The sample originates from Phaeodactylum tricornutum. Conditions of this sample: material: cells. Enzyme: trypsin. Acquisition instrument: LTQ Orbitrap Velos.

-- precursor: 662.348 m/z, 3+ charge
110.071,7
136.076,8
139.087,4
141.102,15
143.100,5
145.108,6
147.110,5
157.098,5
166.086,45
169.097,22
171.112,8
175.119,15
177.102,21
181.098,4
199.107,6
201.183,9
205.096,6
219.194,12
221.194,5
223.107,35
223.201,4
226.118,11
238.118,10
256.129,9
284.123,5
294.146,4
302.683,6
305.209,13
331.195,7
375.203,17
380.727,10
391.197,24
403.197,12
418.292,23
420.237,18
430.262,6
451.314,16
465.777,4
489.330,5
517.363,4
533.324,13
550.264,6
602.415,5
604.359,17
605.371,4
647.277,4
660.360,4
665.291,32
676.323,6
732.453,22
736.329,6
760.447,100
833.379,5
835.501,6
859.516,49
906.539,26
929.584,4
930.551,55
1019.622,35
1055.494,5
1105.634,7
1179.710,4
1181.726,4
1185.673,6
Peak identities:
166.086  y1 +F
223.107  y2 +G
294.146  y3 +A
391.197  y4 +P
420.237  b1 +(+304.21)-D
533.324  b2 +L
604.359  b3 +A
760.447  b5 +GV
859.516  b6 +V
930.551  b7 +A
1185.673  b10 +PTG
205.096  y2-H2O
732.453  a5
141.102  AP-CO internal
157.098  GV internal
169.097  AP internal
171.112  VA internal
181.098  PT-H2O internal
199.107  PT internal
226.118  PAG internal
238.118  PTG-H2O internal
256.129  PTG internal
284.123  DPA internal
403.197  PTGF internal
550.264  PTGFF internal
665.291  PTGFFD internal
305.209  cleaved tag
ID: (+304.21)-DLAGVVAPTGFFDPAGF, probability 0.99
Modifications: an iTRAQ 8-plex tag on the N-terminus | Molecular formula: C87[13C]7H137N20[15N]O26 | Calculated mass: 1984.0249 Da | Explained intensity: 63% | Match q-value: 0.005 | Protein: Protein fucoxanthin chlorophyll a/c protein (Lhcx2, B7FR60) | Species: Phaeodactylum tricornutum | Termini: one end was not made by the enzyme | Residues whose order the peaks leave open: G4-V5, P8-G10, F11-D13